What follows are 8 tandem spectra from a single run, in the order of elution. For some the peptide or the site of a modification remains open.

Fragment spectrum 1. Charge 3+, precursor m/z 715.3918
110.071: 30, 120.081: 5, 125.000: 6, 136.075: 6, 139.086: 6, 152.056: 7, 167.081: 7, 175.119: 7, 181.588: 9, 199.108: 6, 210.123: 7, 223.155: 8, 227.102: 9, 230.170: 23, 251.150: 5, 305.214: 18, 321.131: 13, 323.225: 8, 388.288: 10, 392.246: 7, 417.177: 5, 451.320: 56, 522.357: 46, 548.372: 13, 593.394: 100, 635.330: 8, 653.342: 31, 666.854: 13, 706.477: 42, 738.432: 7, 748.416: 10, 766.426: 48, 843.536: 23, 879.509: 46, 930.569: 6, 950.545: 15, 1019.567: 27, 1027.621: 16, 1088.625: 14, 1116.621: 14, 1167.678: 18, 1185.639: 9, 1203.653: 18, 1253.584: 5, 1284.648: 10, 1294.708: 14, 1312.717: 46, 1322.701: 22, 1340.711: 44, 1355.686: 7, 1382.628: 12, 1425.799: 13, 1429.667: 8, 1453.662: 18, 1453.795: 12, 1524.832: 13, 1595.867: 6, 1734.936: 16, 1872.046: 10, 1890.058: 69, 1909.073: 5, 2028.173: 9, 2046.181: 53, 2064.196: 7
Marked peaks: 593.394 is y3, 451.320 is y1, 766.426 is b5, 522.357 is y2, 879.509 is b6, 1340.711 is b11-H3PO4, 706.477 is y4, 653.342 is b4, 110.071 is Imm-H, 1019.567 is b8-H3PO4, 843.536 is y5, 1167.678 is y9-H3PO4, 305.214 is intact tag, 1203.653 is b10-H3PO4, 1027.621 is y7, 950.545 is b7, 1116.621 is b9-H3PO4, 1524.832 is b13-H3PO4, 1453.795 is b12-H3PO4, 748.416 is b5-H2O, 223.155 is internal-HI-CO, 635.330 is b4-H2O, 738.432 is a5, 392.246 is b1, 1595.867 is b14-H3PO4, 930.569 is y6, 251.150 is internal-HI
Leading candidate: (+304.21)-SSSSLLAS(+79.97)PSHIAAK(+304.21) 0.99
Measured neutral mass: 2143.154 Da

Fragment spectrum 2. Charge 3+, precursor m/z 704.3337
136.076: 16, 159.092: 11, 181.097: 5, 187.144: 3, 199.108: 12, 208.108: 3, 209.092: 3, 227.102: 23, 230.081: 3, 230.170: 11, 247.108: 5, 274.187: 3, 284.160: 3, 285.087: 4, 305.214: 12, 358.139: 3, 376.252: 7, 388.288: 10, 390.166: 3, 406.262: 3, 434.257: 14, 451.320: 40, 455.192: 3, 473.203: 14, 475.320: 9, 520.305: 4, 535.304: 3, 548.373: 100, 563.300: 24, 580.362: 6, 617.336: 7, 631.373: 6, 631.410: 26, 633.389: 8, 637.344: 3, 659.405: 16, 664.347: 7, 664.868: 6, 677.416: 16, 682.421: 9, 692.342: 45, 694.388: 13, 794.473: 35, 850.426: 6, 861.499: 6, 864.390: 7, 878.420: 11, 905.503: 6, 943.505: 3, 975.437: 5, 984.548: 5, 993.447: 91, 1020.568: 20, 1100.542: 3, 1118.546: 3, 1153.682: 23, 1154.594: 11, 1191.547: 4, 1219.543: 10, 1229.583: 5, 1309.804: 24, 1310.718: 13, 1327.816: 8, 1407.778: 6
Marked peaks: 548.373 is y2, 993.447 is b5, 692.342 is b3, 451.320 is y1, 794.473 is y4-H3PO4, 631.410 is y3-H3PO4, 563.300 is b2, 227.102 is internal-PE, 1020.568 is y6-H3PO4, 136.076 is Imm-Y, 434.257 is b1, 305.214 is intact tag, 199.108 is internal-PE-CO, 159.092 is Imm-W, 878.420 is b4, 1219.543 is b7, 664.347 is a3, 850.426 is a4, 975.437 is b5-H2O, 1191.547 is a7, 1100.542 is y6-H2O, 535.304 is a2, 1118.546 is y6, 209.092 is internal-PE-H2O, 390.166 is internal-PEY, 406.262 is a1
Leading candidate: (+304.21)-EEEWDPEYT(+79.97)PK(+304.21) 0.99
Measured neutral mass: 2109.979 Da

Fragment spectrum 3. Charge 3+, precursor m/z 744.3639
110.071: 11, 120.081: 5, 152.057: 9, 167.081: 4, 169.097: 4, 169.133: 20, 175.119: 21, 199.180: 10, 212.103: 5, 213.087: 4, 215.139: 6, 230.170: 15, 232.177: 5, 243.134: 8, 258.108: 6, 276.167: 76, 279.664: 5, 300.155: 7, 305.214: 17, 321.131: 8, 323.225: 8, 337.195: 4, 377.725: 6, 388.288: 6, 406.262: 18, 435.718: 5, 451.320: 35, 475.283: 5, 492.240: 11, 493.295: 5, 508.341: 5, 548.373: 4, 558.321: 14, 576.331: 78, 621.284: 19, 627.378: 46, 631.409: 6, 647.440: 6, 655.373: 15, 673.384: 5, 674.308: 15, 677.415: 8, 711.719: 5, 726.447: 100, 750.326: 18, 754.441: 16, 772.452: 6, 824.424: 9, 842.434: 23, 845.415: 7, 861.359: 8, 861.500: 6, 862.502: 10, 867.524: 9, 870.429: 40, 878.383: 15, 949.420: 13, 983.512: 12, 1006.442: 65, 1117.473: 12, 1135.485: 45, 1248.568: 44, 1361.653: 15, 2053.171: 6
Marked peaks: 576.331 is b3-H3PO4, 276.167 is y2, 1006.442 is y9, 1135.485 is y10, 1248.568 is y11, 870.429 is b5, 842.434 is a5, 175.119 is y1, 621.284 is y5, 406.262 is b1, 750.326 is y6, 305.214 is intact tag, 878.383 is y7, 1361.653 is y12, 674.308 is b3, 949.420 is y8, 983.512 is b6, 1117.473 is y10-H2O, 492.240 is y4, 243.134 is internal-LE, 861.359 is y7-NH3, 300.155 is internal-LEG, 772.452 is b5-H3PO4, 215.139 is internal-LE-CO, 258.108 is internal-QE, 493.295 is b2, 673.384 is b4-H3PO4, 475.283 is b2-H2O
Leading candidate: (+304.21)-TST(+79.97)PVILEGAQEETDTR 0.90; or (+304.21)-TS(+79.97)TPVILEGAQEETDTR 0.05
The site of the modification is ambiguous.
Measured neutral mass: 2230.070 Da

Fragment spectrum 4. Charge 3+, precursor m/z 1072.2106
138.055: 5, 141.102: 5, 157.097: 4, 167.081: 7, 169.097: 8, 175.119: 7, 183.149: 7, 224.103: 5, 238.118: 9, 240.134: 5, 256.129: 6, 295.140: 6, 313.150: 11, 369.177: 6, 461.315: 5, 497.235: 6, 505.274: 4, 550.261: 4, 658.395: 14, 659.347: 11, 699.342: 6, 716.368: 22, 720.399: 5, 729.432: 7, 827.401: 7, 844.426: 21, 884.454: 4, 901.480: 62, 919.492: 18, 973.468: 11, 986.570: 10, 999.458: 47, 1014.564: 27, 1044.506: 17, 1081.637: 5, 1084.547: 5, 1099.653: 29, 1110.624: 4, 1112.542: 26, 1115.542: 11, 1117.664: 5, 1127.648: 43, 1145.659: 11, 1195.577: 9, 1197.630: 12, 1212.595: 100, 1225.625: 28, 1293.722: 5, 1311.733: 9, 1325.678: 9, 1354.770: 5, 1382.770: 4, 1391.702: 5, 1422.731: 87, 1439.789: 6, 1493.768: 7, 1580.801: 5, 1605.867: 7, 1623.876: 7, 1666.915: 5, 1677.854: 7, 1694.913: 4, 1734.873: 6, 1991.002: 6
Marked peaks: 1212.595 is y13, 1422.731 is y15, 901.480 is b6-H3PO4, 999.458 is b6, 1127.648 is b8-H3PO4, 1225.625 is b8, 1014.564 is b7-H3PO4, 1112.542 is b7, 716.368 is y8, 844.426 is y9, 1044.506 is y11, 658.395 is b3-H3PO4, 1197.630 is a8, 659.347 is y7, 313.150 is internal-PSAG, 973.468 is y10, 1115.542 is y12, 1311.733 is b10-H3PO4, 1195.577 is y13-NH3, 238.118 is internal-PSA-H2O, 1325.678 is y14, 169.097 is internal-AP, 1493.768 is y16, 1677.854 is y18, 729.432 is b4-H3PO4, 1623.876 is b14-H3PO4, 827.401 is b4, 175.119 is y1, 497.235 is internal-PAAEQ, 1439.789 is b12-H3PO4, 369.177 is internal-PAAE, 1734.873 is y19, 699.342 is y8-NH3, 256.129 is internal-PSA, 461.315 is b1, 720.399 is b12-H3PO4 2+, 240.134 is internal-PAA, 141.102 is internal-AP-CO, 1391.702 is b10-H2O, 1580.801 is y17, 1084.547 is a7, 505.274 is y5, 1694.913 is b15-H3PO4, 1382.770 is b11-H3PO4
Leading candidate: (+304.21)-RQS(+79.97)AGDLLPSAGPSAPLPAAEQGPGGTTAR 0.99
Measured neutral mass: 3213.610 Da

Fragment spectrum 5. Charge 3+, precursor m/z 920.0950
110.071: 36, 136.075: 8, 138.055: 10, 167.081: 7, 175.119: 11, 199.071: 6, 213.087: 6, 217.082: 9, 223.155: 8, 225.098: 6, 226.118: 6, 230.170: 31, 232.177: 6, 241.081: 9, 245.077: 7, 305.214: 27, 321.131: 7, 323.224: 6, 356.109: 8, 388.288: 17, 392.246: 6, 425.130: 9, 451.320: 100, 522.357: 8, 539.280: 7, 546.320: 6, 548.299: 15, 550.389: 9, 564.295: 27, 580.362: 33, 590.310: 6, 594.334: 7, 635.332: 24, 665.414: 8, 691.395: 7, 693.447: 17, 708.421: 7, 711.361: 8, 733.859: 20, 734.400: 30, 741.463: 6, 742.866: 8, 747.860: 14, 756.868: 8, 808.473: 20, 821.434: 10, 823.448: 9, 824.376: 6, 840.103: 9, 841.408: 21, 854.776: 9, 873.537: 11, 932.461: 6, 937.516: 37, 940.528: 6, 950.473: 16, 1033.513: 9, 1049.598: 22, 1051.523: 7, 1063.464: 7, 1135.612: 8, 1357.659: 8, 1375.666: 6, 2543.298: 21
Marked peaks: 451.320 is y1, 937.516 is y5, 110.071 is Imm-H, 580.362 is y2, 734.400 is b5, 305.214 is intact tag, 564.295 is b3, 635.332 is b4, 808.473 is y4, 693.447 is y3, 950.473 is b7, 821.434 is b6, 1033.513 is b8-H2O, 217.082 is internal-SE, 1051.523 is b8, 245.077 is internal-ED, 594.334 is y7 2+, 199.071 is internal-SE-H2O, 225.098 is internal-SH, 932.461 is b7-H2O
Leading candidate: (+304.21)-GSDAVSETS(+79.97)S(+79.97)VSHIEDLEK(+304.21) 0.40; or (+304.21)-GSDAVSETSS(+79.97)VS(+79.97)HIEDLEK(+304.21) 0.30; or (+304.21)-GSDAVSETS(+79.97)SVS(+79.97)HIEDLEK(+304.21) 0.25
The site of the modification is ambiguous.
Measured neutral mass: 2757.263 Da

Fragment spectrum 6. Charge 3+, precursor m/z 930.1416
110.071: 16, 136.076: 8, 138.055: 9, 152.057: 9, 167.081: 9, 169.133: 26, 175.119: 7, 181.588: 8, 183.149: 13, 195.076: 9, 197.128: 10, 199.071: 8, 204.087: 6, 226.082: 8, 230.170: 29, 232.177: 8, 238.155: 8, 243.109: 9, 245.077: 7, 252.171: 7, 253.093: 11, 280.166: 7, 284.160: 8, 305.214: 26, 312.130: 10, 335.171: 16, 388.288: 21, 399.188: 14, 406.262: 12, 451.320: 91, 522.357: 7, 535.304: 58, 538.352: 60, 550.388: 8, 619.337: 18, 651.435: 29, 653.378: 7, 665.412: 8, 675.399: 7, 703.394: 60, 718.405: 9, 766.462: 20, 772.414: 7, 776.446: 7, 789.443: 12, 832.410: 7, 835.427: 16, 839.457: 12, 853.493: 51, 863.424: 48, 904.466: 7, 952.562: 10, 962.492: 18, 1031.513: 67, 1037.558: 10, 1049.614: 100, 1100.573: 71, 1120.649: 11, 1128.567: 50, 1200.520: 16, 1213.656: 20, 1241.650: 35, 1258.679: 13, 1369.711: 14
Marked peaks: 1049.614 is y7, 451.320 is y1, 1031.513 is b7-H3PO4, 538.352 is y2, 703.394 is b4, 535.304 is b2, 853.493 is y5, 1128.567 is b8-H3PO4, 863.424 is b5, 1241.650 is b9-H3PO4, 651.435 is y3, 169.133 is internal-PV-CO, 305.214 is intact tag, 766.462 is y4, 962.492 is b6, 835.427 is a5, 1369.711 is b10-H3PO4, 399.188 is internal-PVSD, 406.262 is b1, 1120.649 is y8, 197.128 is internal-PV, 952.562 is y6, 243.109 is internal-QN, 284.160 is internal-PVS, 675.399 is a4
Leading candidate: (+304.21)-TEPAC(+57.02)VS(+79.97)PIQNSAPVSDLSK(+304.21) 0.99
Measured neutral mass: 2787.403 Da

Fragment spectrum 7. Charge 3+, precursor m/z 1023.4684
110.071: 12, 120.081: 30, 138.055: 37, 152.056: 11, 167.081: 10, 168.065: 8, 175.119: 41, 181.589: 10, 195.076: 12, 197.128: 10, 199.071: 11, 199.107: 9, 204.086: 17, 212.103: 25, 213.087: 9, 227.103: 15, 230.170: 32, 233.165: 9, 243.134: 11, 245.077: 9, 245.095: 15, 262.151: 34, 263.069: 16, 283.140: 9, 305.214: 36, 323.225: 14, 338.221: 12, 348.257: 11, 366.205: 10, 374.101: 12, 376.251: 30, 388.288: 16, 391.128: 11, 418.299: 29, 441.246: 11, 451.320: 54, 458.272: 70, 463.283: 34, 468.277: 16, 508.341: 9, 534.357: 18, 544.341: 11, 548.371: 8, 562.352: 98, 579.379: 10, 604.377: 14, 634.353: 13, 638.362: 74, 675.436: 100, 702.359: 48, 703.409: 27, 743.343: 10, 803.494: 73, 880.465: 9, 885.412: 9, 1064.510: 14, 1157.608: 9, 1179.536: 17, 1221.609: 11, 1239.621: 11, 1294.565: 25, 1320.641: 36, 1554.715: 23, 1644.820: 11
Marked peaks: 675.436 is b4, 562.352 is b3, 638.362 is y6-CH4SO, 803.494 is b5, 458.272 is y4, 702.359 is y6, 175.119 is y1, 305.214 is intact tag, 262.151 is y2, 463.283 is b2, 120.081 is Imm-F, 376.251 is b1, 1294.565 is y22-H2O 2+, 534.357 is a3, 263.069 is internal-M(+15.99)D, 245.095 is internal-PM(+15.99), 441.246 is y4-NH3, 544.341 is b3-H2O, 1221.609 is b9-H2O, 391.128 is internal-QM(+15.99)D, 348.257 is a1, 1239.621 is b9, 197.128 is internal-PV, 880.465 is y8-CH4SO
Leading candidate: (+304.21)-ASVLQM(+15.99)DSSIFLDDDS(+79.97)NQPM(+15.99)PVSR 0.80; or (+304.21)-ASVLQM(+15.99)DS(+79.97)SIFLDDDSNQPM(+15.99)PVSR 0.05
The site of the modification is ambiguous.
Measured neutral mass: 3067.383 Da

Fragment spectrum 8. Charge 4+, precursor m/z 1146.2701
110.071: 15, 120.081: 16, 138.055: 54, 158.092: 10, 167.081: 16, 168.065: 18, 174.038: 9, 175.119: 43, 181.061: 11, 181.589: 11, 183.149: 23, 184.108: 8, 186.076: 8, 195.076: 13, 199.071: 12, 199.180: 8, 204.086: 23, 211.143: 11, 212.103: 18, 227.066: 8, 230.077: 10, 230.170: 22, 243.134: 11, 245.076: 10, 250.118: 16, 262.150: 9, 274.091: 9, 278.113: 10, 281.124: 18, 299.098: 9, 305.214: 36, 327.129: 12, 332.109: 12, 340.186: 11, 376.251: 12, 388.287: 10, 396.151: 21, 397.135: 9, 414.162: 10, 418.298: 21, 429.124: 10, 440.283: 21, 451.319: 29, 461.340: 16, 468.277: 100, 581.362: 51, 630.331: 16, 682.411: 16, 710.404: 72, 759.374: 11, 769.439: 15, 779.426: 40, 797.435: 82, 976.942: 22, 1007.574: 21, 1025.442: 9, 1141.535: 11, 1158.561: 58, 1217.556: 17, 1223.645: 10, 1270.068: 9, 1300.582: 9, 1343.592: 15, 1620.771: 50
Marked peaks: 468.277 is b1, 797.435 is b4, 710.404 is b3, 1158.561 is y9, 581.362 is b2, 1620.771 is y13, 175.119 is y1, 779.426 is b4-H2O, 305.214 is intact tag, 183.149 is internal-PL-CO, 440.283 is a1, 1007.574 is b6, 212.103 is internal-PN, 120.081 is Imm-F, 630.331 is y5, 682.411 is a3, 1343.592 is y11-NH3, 769.439 is a4, 327.129 is internal-PND, 332.109 is internal-DSE, 1141.535 is y9-NH3, 340.186 is internal-PLE, 759.374 is y6, 243.134 is internal-IE, 211.143 is internal-PL, 158.092 is y1-NH3, 1223.645 is b8, 414.162 is internal-PNDS, 245.076 is internal-ED, 230.077 is internal-ND, 1025.442 is y17-NH3 2+, 227.066 is internal-ED-H2O, 184.108 is internal-PN-CO
Leading candidate: (+304.21)-YIESPLESES(+79.97)PNDSLILEDDSEDFISDNREENQNVR 0.65; or (+304.21)-YIESPLESESPNDS(+79.97)LILEDDSEDFISDNREENQNVR 0.10; or (+304.21)-YIESPLESESPNDSLILEDDS(+79.97)EDFISDNREENQNVR 0.10
The site of the modification is ambiguous.
Measured neutral mass: 4581.051 Da

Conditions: The origin of the sample is Mus musculus. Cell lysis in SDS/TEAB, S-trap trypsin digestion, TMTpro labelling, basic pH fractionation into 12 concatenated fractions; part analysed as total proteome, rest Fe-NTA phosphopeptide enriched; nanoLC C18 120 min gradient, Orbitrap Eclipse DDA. The digest was prepared with trypsin.